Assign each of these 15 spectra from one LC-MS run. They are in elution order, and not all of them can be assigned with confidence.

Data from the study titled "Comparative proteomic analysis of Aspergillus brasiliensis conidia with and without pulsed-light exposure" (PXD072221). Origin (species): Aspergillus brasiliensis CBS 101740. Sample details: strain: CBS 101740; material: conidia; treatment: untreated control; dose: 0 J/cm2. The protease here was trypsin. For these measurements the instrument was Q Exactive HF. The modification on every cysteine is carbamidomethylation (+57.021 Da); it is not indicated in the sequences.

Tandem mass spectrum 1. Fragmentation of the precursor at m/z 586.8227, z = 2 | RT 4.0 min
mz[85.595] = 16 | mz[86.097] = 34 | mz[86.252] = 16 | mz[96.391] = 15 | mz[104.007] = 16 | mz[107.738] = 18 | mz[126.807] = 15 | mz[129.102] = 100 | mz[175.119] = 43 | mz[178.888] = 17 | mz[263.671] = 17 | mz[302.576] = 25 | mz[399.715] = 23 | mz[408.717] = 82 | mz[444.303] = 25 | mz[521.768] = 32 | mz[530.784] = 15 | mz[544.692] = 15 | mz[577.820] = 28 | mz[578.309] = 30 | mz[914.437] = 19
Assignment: no reliable match
Observed mass: 1171.631 Da

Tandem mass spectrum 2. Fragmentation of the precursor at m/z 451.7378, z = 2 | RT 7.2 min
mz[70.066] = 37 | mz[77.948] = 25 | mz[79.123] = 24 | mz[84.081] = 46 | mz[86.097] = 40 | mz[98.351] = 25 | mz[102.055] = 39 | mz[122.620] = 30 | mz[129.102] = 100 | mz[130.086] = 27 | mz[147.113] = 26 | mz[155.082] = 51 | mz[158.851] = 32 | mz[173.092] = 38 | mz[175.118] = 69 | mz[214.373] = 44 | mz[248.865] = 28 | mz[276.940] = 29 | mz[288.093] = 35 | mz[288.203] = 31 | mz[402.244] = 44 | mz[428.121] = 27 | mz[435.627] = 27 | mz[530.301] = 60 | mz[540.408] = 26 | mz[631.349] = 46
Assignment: EAATQNLR
Confidence: 90%
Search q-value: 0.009
Observed mass: 901.461 Da
Peak annotations: y_1 at 175.118 | y_2 at 288.203 | y_3 at 402.244 | y_4 at 530.301 | y_5 at 631.349 | a_1 at 102.055 | a_2 at 173.092 | imm(L/I) at 86.097

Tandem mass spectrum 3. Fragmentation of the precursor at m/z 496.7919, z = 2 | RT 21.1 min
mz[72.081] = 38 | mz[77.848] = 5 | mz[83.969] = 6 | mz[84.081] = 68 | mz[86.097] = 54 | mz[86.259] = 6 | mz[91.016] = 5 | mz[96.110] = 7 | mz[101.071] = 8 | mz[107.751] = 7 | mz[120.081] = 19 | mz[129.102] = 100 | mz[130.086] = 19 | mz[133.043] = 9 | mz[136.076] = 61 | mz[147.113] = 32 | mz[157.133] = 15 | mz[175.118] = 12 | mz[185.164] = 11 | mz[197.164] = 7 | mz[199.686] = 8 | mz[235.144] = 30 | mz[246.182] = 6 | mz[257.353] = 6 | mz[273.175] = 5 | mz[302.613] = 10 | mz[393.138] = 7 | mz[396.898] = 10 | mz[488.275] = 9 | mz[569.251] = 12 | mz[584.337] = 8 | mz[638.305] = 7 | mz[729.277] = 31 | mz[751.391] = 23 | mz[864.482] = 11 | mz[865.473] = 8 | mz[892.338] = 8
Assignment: unidentified
Observed mass: 991.569 Da

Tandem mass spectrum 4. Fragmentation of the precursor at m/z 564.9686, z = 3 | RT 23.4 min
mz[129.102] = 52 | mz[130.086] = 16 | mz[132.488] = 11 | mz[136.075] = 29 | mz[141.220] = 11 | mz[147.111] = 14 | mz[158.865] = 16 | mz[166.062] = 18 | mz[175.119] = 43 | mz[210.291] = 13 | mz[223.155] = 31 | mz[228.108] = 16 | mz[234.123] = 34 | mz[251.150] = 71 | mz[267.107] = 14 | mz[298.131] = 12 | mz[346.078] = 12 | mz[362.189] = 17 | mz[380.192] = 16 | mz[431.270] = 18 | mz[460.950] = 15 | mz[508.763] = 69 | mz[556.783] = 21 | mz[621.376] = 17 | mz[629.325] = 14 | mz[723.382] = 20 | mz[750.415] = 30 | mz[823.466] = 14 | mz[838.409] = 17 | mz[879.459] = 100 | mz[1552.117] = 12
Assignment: ADVKGGTIIDYEGKAR
Confidence: 90%
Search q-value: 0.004
Observed mass: 1691.884 Da
Peak annotations: y_1 at 175.119 | y_4 at 431.270 | y_6 at 723.382 | y_6(2+) at 362.189 | y_7 at 838.409 | b_7 at 629.325 | imm(Y) at 136.075

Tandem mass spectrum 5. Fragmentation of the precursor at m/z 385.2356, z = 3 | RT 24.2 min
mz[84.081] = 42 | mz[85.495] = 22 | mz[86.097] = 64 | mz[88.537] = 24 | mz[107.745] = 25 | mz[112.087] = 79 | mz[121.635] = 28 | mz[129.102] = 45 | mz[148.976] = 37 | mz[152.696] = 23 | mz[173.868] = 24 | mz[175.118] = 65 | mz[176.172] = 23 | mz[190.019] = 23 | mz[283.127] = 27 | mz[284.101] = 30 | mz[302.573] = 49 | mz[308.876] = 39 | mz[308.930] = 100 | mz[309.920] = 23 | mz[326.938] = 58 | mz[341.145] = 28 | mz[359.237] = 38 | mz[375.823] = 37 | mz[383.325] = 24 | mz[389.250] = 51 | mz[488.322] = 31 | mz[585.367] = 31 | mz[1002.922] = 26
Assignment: unassigned
Observed mass: 1152.685 Da

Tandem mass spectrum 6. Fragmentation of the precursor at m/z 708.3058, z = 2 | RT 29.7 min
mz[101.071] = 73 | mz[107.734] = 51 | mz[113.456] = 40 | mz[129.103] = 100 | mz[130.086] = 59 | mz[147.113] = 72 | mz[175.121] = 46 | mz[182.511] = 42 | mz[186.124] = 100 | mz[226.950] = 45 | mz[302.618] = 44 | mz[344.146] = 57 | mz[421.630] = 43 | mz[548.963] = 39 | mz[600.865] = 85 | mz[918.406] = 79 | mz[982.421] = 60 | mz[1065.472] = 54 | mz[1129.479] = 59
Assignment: none found
Observed mass: 1414.597 Da

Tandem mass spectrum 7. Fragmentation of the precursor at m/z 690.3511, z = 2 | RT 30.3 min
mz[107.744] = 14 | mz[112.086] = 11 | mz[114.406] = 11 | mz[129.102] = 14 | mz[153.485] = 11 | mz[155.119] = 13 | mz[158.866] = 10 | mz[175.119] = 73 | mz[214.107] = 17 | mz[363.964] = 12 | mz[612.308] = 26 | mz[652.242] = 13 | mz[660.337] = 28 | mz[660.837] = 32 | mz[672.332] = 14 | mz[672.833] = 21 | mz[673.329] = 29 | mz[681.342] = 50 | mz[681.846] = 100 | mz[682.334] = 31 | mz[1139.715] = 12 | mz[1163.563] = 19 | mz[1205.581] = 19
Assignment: none found
Observed mass: 1378.688 Da

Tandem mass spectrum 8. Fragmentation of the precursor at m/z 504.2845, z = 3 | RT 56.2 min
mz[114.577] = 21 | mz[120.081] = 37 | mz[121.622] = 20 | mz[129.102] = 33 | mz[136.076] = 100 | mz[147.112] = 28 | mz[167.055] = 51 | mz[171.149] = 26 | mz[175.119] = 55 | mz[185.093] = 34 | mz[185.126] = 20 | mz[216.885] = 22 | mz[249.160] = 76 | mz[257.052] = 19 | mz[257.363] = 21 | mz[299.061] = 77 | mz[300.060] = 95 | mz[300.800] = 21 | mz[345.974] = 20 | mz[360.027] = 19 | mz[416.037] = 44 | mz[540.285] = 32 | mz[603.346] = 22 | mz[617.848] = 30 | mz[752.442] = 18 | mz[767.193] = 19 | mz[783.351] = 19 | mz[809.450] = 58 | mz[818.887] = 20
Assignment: IYPSLQGLVEVHR
Confidence: 85%
Other contenders: another sequence or form 15%
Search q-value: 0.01
Observed mass: 1509.832 Da
Peak annotations: y_1 at 175.119 | y_4 at 540.285 | y_6 at 752.442 | y_7 at 809.450 | y_11(2+) at 617.848 | a_2 at 249.160 | imm(Y) at 136.076

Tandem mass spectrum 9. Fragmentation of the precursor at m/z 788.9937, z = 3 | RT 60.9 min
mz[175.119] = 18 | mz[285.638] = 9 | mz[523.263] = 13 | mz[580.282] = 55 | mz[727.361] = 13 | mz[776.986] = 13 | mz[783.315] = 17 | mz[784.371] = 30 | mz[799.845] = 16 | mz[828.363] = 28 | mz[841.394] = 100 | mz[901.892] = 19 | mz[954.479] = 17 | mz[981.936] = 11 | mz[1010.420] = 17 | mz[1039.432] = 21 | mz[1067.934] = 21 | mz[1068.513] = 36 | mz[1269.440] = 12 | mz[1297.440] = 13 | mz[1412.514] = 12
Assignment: not identified
Observed mass: 2363.959 Da

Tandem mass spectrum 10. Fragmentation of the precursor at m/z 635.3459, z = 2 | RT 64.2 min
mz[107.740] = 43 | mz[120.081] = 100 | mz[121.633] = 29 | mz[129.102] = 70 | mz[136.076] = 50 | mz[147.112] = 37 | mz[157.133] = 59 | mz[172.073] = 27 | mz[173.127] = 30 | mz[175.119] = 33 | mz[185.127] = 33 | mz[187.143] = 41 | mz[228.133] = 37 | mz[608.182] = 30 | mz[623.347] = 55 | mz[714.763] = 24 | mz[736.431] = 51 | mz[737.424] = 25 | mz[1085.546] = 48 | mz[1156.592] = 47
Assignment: IADSFIYVVSR
Confidence: 90%
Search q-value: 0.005
Observed mass: 1268.677 Da
Peak annotations: y_1 at 175.119 | y_5 at 623.347 | y_6 at 736.431 | y_9 at 1085.546 | y_10 at 1156.592 | b_2 at 185.127 | a_2 at 157.133 | imm(F) at 120.081 | imm(Y) at 136.076

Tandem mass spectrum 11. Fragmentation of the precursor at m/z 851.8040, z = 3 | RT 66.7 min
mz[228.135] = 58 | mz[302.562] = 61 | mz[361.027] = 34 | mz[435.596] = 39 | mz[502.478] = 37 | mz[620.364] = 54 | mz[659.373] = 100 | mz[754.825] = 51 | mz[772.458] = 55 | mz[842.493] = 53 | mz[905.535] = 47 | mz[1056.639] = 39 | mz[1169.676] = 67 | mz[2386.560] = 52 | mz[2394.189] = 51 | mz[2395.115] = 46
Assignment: VQTATTLHDSLFPEIKLPGGISTK
Confidence: 60%
Other contenders: another sequence or form 40%
Observed mass: 2552.390 Da
Peak annotations: y_7 at 659.373 | y_8 at 772.458 | y_12(2+) at 620.364 | b_2 at 228.135

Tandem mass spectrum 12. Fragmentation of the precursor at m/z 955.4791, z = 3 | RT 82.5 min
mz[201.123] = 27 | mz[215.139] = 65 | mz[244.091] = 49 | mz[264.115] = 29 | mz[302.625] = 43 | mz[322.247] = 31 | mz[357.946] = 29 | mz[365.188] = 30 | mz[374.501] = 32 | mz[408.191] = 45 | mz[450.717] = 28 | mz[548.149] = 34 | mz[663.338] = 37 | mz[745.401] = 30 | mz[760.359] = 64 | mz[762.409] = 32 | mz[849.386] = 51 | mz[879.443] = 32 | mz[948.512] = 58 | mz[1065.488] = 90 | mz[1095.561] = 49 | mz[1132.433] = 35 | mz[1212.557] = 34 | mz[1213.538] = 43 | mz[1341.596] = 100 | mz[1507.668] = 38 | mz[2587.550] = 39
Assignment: no confident match
Observed mass: 2863.415 Da

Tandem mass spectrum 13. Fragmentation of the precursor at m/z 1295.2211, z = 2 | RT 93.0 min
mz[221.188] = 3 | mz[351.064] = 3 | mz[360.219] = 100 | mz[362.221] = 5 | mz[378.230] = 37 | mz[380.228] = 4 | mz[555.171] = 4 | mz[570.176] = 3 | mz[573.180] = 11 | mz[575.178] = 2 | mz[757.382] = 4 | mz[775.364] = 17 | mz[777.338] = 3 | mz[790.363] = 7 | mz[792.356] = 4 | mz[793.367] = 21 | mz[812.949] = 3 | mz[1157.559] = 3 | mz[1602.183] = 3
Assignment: unassigned
Observed mass: 2588.428 Da

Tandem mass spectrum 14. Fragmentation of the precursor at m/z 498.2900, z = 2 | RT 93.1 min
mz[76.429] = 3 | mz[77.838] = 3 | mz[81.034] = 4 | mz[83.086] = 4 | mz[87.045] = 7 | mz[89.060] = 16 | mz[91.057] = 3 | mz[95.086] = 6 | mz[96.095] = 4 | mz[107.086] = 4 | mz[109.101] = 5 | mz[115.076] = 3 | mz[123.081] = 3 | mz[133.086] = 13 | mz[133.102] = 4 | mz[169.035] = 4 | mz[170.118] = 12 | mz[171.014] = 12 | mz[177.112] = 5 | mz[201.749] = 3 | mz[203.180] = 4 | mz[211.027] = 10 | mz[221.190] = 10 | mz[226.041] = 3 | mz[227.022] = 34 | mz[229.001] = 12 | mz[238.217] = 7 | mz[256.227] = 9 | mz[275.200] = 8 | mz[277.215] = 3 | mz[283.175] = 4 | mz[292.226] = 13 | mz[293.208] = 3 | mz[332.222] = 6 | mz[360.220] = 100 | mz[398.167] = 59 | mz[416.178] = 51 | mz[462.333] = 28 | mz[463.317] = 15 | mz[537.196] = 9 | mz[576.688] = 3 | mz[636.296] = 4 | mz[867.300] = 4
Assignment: unassigned
Observed mass: 994.565 Da

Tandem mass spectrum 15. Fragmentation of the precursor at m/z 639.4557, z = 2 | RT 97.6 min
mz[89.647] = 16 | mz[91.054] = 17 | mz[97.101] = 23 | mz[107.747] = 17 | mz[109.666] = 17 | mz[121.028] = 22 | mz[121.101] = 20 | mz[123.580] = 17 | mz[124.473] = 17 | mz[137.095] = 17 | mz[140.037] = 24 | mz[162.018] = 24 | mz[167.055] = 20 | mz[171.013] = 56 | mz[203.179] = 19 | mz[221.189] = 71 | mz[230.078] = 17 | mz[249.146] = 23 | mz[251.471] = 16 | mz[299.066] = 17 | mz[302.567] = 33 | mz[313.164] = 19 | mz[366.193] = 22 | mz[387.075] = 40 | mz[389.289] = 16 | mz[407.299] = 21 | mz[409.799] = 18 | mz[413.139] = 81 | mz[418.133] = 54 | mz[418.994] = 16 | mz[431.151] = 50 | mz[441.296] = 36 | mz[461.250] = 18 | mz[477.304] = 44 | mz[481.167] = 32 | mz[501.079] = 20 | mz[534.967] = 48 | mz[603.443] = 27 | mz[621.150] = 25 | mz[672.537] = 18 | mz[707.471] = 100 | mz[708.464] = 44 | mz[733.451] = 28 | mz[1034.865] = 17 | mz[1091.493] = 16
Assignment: no confident match
Observed mass: 1276.897 Da